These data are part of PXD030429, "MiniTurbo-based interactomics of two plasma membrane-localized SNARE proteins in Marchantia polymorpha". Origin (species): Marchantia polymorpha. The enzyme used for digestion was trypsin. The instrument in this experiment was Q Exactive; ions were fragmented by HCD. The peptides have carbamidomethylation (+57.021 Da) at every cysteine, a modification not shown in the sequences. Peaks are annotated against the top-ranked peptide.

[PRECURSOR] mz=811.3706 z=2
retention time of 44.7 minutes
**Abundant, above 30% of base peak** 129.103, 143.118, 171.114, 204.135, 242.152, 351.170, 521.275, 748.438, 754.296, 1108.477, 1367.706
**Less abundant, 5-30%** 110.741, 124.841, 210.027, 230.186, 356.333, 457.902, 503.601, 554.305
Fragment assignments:
204.135 → y2
351.170 → y3
521.275 → y5
1108.477 → y10
171.114 → b2
242.152 → b3
143.118 → a2
Interpretation: GLAGSQDDEEVGLM(ox)KG (probable, 90%)
Explained intensity: 53%
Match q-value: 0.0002